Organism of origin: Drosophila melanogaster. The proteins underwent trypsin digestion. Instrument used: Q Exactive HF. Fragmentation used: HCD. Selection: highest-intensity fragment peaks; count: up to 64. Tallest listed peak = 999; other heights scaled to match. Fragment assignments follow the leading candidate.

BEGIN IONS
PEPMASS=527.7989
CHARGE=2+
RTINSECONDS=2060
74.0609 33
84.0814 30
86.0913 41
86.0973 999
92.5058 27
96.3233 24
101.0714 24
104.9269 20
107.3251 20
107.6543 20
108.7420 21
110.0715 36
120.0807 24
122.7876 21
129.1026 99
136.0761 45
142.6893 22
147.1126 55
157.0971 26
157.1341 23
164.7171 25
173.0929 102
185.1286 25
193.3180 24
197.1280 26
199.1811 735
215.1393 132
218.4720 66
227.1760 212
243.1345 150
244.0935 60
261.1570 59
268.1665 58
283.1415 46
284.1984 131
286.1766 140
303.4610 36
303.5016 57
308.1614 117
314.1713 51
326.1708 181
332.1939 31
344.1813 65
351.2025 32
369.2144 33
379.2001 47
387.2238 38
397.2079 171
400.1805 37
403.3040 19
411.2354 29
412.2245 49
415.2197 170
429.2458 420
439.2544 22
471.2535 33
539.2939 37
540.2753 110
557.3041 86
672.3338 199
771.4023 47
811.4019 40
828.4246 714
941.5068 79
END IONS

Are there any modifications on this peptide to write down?
No, there is none to report.

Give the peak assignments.
y1 147.1126; y2 261.1570; y3 332.1939; y4 429.2458; y5 557.3041; y6 672.3338; y7 771.4023; y8 828.4246; y9 941.5068; y9++ 471.2535; b2 227.1760; b3 284.1984; y1-H2O 129.1026; y4-H2O 411.2354; y4-NH3 412.2245; y5-NH3 540.2753; y8-NH3 811.4019; a2 199.1811; internal GV 157.0971; internal DQ 244.0935; internal PAN 283.1415; internal GVDQ 400.1805; imm(K-NH3) 84.0814; imm(L/I) 86.0973; imm(Q) 101.0714

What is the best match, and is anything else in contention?
LLGVDQPANK
Estimated confidence: 99%
Other candidates: -